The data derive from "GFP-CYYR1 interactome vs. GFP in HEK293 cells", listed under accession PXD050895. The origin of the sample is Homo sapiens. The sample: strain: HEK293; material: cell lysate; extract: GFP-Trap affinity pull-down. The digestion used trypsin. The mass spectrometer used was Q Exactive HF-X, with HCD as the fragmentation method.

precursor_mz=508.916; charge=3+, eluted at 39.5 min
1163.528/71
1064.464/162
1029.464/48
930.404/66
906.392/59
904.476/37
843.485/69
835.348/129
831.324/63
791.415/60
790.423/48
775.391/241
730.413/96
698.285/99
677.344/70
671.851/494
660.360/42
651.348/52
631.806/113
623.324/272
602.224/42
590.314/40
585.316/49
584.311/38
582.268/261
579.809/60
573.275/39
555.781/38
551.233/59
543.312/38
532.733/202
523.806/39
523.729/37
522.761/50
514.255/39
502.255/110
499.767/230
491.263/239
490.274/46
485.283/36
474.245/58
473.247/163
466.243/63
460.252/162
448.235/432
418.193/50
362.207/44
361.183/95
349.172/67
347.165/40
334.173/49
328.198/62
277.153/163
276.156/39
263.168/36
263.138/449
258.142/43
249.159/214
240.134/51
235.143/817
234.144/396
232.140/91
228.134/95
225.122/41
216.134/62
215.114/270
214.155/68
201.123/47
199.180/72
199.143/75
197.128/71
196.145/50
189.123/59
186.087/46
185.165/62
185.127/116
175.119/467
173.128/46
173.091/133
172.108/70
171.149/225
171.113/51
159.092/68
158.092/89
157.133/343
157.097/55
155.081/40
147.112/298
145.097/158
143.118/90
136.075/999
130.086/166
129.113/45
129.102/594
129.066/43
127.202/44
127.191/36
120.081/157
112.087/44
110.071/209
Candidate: VYVVGTAHFSDDSK
How sure: 99%
Backbone bonds with an ion: 9 of 13
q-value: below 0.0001
Source protein: TraB domain-containing protein (TRABD, Q9H4I3)
Taxon: Homo sapiens
Neutral mass: 1523.726 Da
Labelled peaks:
110.071: immonium H
120.081: immonium F
129.102: y1-H2O
130.086: y1-NH3
136.075: immonium Y
147.112: y1
216.134: y2-H2O
234.144: y2
235.143: a2
240.134: internal-VGT-H2O
258.142: internal-VGT
263.138: b2
349.172: y3
362.207: b3
523.729: y10-H2O++
532.733: y10++
551.233: y5
582.268: y11++
631.806: y12++
835.348: y7
906.392: y8
1064.464: y10
1163.528: y11
Probable co-eluting peptide: LNLSSNELK [z=2] - b2 228.134, y5 590.314, y6 677.344, y7 790.423, y8 904.476